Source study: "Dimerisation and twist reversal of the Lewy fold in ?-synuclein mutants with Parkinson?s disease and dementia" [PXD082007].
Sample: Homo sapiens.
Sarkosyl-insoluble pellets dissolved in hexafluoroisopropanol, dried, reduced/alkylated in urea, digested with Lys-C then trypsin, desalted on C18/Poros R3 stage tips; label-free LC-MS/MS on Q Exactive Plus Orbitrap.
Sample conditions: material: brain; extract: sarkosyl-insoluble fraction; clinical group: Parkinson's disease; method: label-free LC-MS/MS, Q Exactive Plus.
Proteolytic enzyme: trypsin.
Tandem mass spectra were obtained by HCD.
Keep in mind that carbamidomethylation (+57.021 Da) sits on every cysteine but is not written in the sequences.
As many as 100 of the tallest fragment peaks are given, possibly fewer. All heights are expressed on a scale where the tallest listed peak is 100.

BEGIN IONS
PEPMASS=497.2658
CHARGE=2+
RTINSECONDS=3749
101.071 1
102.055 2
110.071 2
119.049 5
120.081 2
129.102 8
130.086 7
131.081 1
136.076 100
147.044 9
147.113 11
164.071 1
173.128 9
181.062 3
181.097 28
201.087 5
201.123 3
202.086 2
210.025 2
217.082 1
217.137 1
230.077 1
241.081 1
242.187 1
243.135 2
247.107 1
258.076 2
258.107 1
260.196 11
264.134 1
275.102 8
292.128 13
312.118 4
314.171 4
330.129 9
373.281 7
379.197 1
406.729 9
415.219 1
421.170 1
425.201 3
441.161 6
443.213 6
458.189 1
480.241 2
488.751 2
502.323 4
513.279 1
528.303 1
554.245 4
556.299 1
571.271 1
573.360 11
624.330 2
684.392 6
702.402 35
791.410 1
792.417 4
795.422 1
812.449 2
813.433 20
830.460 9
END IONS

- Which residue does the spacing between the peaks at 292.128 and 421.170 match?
  A difference of 129.042 is observed; it matches glutamate (E), residue mass 129.043.

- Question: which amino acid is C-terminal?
  Lysine, written K.

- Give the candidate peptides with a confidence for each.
  YQEAELLK (confidence 99%)

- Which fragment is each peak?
  136.076 -> Y immonium, 702.402 -> y6, 813.433 -> y7-NH3, 292.128 -> b2, 260.196 -> y2, 147.113 -> y1, 573.360 -> y5, 830.460 -> y7, 330.129 -> int EAE, 406.729 -> y7-H2O++, 129.102 -> y1-H2O, 275.102 -> b2-NH3, 373.281 -> y3, 130.086 -> y1-NH3, 443.213 -> int EAEL, 684.392 -> y6-H2O, 201.087 -> int EA, 314.171 -> int AEL, 312.118 -> int EAE-H2O, 502.323 -> y4, 102.055 -> E immonium, 812.449 -> y7-H2O, 243.135 -> int EL, 488.751 -> p-NH3++, 421.170 -> b3, 264.134 -> a2, 258.107 -> int QE, 242.187 -> y2-H2O, 101.071 -> Q immonium, 458.189 -> int QEAE

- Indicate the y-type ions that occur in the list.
  y1, y2, y3, y4, y5, y6 and y7.

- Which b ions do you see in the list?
  b2 and b3.

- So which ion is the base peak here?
  The ion Y immonium gives the peak at m/z 136.076; it corresponds to the immonium ion of tyrosine.

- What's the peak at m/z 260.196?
  m/z 260.196 represents y2, namely the last 2 residues (LK), charge 1+.